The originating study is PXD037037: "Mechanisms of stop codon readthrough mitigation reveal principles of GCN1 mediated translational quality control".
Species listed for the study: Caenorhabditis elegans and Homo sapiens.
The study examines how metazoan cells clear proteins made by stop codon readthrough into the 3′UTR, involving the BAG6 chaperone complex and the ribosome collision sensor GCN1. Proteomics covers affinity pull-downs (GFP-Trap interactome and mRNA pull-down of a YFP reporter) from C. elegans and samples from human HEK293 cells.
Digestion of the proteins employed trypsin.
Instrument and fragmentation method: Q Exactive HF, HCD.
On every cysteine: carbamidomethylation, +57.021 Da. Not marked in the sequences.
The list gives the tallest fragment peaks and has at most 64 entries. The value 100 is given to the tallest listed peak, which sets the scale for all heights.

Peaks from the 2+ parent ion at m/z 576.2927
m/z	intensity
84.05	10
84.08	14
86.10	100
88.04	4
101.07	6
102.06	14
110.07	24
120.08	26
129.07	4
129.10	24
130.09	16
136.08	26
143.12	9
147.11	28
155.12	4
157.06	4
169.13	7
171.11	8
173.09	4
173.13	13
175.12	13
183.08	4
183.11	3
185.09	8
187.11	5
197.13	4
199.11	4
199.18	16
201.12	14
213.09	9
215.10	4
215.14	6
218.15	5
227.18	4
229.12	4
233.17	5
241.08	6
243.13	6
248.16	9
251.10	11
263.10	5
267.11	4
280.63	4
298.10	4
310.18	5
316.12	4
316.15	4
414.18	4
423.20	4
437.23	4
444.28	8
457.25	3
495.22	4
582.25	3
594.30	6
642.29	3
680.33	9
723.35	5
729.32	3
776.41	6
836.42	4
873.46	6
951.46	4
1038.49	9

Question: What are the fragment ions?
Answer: 147.11 is y1; 310.18 is y2; 457.25 is y3; 594.30 is y4; 723.35 is y5; 836.42 is y6; 951.46 is y7; 1038.49 is y8; 201.12 is b2; 316.15 is b3; 129.10 is y1-18; 130.09 is y1-17; 183.11 is b2-18; 173.13 is a2; 215.14 is internal IE-28; 229.12 is internal DI; 243.13 is internal IE; 267.11 is internal EH; 414.18 is internal EHF; 495.22 is internal DIEH; 84.05 is imm(E-18); 84.08 is imm(K-17); 86.10 is imm(L/I); 88.04 is imm(D); 102.06 is imm(E); 110.07 is imm(H); 120.08 is imm(F); 136.08 is imm(Y)

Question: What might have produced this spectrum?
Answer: {"LSDIEHFYK": "near certain, 99%"}

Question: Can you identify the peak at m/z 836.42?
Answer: At m/z 836.42 the ion is y6, which denotes the last 6 residues (IEHFYK), charge 1+.

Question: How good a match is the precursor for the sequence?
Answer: Error +4.3 ppm vs. calculated m/z 576.2902.

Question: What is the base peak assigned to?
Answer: The ion imm(L/I) gives the peak at m/z 86.10; it corresponds to the immonium ion of leucine or isoleucine.

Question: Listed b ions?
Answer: b2 and b3.